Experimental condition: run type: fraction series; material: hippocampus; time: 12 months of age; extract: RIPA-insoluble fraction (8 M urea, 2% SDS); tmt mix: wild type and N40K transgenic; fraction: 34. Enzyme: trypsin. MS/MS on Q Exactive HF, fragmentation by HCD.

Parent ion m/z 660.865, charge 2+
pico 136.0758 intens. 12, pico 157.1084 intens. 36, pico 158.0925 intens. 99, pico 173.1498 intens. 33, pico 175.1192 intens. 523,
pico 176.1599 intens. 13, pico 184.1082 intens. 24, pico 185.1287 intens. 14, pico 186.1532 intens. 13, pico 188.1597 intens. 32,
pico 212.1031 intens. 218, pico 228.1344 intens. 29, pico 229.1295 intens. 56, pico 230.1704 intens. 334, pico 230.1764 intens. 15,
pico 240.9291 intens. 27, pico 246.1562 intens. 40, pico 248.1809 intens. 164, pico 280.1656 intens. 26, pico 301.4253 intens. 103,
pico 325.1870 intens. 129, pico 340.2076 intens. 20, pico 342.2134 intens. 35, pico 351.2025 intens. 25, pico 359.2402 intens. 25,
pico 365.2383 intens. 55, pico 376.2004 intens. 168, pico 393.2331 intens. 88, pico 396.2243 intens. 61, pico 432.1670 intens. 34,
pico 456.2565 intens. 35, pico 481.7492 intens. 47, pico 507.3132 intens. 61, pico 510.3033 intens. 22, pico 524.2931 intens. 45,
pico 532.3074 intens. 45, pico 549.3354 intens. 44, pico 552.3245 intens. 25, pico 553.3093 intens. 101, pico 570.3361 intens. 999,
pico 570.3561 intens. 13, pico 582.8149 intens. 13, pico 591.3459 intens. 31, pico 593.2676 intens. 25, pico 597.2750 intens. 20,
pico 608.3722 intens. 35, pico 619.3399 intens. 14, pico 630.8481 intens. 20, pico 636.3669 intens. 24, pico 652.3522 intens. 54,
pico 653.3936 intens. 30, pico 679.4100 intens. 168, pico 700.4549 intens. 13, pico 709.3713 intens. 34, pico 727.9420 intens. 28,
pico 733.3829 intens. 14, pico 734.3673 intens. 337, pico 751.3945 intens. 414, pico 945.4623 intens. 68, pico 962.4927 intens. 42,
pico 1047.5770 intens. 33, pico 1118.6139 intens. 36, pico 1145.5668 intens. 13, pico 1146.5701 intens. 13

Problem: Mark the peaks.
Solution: 175.1192 is y1+ +R, 246.1562 is y2+ +A, 359.2402 is y3+ +L, 570.3361 is y5+ +PN, 393.2331 is b1+ +[+229.1629]-Y, 549.3354 is b2+ +R, 636.3669 is b3+ +S, 751.3945 is b4+ +D, 376.2004 is b4++, 962.4927 is b6+ +PN, 481.7492 is b6++, 157.1084 is y1-H2O+, 158.0925 is y1-NH3+, 229.1295 is y2-NH3+, 342.2134 is y3-NH3+, 456.2565 is y4-NH3+, 553.3093 is y5-NH3+, 532.3074 is b2-NH3+, 619.3399 is b3-NH3+, 733.3829 is b4-H2O+, 734.3673 is b4-NH3+, 945.4623 is b6-NH3+, 365.2383 is a1+, 608.3722 is a3+, 652.3522 is precursor-NH3++, 184.1082 is internal-PN-CO, 185.1287 is internal-LA, 212.1031 is internal-PN, 228.1344 is internal-NL, 325.1870 is internal-PNL, 396.2243 is internal-PNLA, 136.0758 is Y immonium, 230.1704 is cleaved tag

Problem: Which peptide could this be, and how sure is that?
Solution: [+229.1629]-YRSDPNLAR
Confidence: firm, 99%
Runners-up: none

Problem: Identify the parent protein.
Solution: Regulating synaptic membrane exocytosis protein 2 (Rims2, Q9EQZ7), residues 373 to 381; it is shared, with other genes numbering 1.

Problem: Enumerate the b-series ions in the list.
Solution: b1, b2, b3, b4 and b6.

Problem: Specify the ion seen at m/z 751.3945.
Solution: The signal at m/z 751.3945 is annotated b4+: the first 4 residues (YRSD), charge 1+.

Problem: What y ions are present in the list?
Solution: y1, y2, y3 and y5.